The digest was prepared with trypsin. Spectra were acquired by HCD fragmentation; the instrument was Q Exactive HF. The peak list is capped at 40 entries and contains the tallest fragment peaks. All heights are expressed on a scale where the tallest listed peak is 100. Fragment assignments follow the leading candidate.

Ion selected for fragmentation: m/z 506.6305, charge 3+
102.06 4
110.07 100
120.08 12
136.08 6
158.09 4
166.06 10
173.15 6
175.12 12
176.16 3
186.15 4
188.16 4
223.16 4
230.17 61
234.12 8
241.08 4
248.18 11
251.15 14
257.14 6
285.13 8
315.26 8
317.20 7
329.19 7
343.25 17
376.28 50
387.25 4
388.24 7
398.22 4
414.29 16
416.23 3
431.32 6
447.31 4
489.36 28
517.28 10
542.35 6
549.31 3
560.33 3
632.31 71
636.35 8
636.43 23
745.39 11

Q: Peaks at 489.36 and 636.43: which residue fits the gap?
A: The residue mass of phenylalanine (F) is 147.07, which matches the gap of 147.07.

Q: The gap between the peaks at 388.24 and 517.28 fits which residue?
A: It works out to 129.04, which fits glutamate (E) (residue mass 129.04).

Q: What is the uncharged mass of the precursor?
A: Result 1516.870 Da; calc: (m/z − 1.00728) × 3.

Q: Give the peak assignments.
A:
376.28,y1 +K(tmt)
489.36,y2 +I
636.43,y3 +F
387.25,y4++ +H
317.20,b1 +(tmt)-S
388.24,b2 +A
517.28,b3 +E
632.31,b4 +D
745.39,b5 +I
223.16,internal-IH-CO
251.15,internal-IH
257.14,internal-HF-CO
285.13,internal-HF
398.22,internal-IHF
102.06,imm E
110.07,imm H
120.08,imm F
230.17,cleaved tag

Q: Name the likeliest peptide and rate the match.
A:
#1 (tmt)-SAEDIHFIK(tmt) - very high

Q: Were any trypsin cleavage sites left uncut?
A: None present.

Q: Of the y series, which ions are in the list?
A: y1, y2, y3 and y4.

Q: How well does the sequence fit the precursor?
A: Since the calculated m/z is 506.6291, the error works out to +2.7 ppm.

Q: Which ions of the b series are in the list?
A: b1, b2, b3, b4 and b5.